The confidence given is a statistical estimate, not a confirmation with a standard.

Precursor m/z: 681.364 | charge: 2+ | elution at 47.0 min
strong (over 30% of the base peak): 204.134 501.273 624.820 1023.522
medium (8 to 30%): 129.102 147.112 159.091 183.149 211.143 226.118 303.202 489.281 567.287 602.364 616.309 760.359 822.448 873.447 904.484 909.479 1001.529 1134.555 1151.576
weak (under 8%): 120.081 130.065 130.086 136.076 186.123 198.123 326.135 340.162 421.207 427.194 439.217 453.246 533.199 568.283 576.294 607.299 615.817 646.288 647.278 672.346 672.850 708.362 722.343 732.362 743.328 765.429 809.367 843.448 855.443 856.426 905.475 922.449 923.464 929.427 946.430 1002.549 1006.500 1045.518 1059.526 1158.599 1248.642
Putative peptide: LPQNSGYIWVGK
Confidence: secure, 99%
Lower-ranked matches: none
Mods: none | Formula: C64H96N16O17 | Monoisotopic mass: 1360.7139 Da | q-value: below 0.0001 | Observed mass: 1360.713 Da | Order taken from the database: none
Peak labels: 147.112 -> y1 +K, 204.134 -> y2 +G, 303.202 -> y3 +V, 489.281 -> y4 +W, 602.364 -> y5 +I, 765.429 -> y6 +Y, 822.448 -> y7 +G, 909.479 -> y8 +S, 1023.522 -> y9 +N, 1151.576 -> y10 +Q, 576.294 -> y10++, 1248.642 -> y11 +P, 624.820 -> y11++, 211.143 -> b2 +LP, 453.246 -> b4 +QN, 760.359 -> b7 +SGY, 873.447 -> b8 +I, 1059.526 -> b9 +W, 1158.599 -> b10 +V, 129.102 -> y1-H2O, 130.086 -> y1-NH3, 186.123 -> y2-H2O, 1006.500 -> y9-NH3, 1134.555 -> y10-NH3, 567.287 -> y10-H2O++, 615.817 -> y11-H2O++, 616.309 -> y11-NH3++, 743.328 -> b7-NH3, 183.149 -> a2, 732.362 -> a7, 672.850 -> parent-NH3++, 198.123 -> internal PQ-CO, 226.118 -> internal PQ, 340.162 -> internal PQN, 421.207 -> internal SGYI, 427.194 -> internal PQNS, 647.278 -> internal PQNSGY, 136.076 -> Imm-Y, 159.091 -> Imm-W

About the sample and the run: Material from Homo sapiens was analysed. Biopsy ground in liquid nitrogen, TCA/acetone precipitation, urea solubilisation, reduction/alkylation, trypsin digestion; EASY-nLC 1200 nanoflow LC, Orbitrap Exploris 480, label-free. Sample conditions: material: colon biopsy tissue; clinical group: severe ulcerative colitis; treatment: none (no infliximab history). The digest was prepared with trypsin. Recorded with HCD fragmentation (instrument: Orbitrap Exploris 480).